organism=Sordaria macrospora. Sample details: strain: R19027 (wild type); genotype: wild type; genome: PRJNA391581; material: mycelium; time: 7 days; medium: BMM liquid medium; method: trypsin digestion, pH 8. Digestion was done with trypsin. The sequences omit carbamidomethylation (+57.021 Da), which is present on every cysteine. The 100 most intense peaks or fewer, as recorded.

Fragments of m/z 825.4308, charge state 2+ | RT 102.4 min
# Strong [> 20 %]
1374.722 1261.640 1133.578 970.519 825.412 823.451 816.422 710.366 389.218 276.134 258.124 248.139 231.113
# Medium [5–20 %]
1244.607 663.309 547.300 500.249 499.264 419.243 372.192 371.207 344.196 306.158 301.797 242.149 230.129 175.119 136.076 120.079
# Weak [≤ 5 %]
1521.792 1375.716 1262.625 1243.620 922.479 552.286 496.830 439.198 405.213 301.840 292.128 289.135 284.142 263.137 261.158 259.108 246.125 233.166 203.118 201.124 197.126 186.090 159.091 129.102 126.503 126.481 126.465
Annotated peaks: 175.119 -> y1, 306.158 -> y2, 419.243 -> y3, 547.300 -> y4, 710.366 -> y5, 823.451 -> y6, 970.519 -> y7, 1133.578 -> y8, 1261.640 -> y9, 1374.722 -> y10, 1521.792 -> y11, 276.134 -> b2, 389.218 -> b3, 289.135 -> y2-NH3, 1244.607 -> y9-NH3, 258.124 -> b2-H2O, 259.108 -> b2-NH3, 371.207 -> b3-H2O, 372.192 -> b3-NH3, 499.264 -> b4-H2O, 500.249 -> b4-NH3, 663.309 -> b5-NH3, 922.479 -> b7-H2O, 248.139 -> a2, 816.422 -> p-H2O²⁺, 233.166 -> internal FI-CO, 242.149 -> internal IQ, 261.158 -> internal FI, 292.128 -> internal QY, 405.213 -> internal IQY, 439.198 -> internal QYF, 120.079 -> immonium F, 136.076 -> immonium Y, 1375.716 -> y10 M+1
First choice: QFIQYFLYQIMR
Confidence in the match: 0.99
Mods: none
Molecular formula: C80H116N18O18S
Monoisotopic mass: 1648.8436 Da
From protein: Mitogen-activated protein kinase (SMACR_09127, A0A8S8ZEY7)
Position in protein: 116-127
Protein's organism: Sordaria macrospora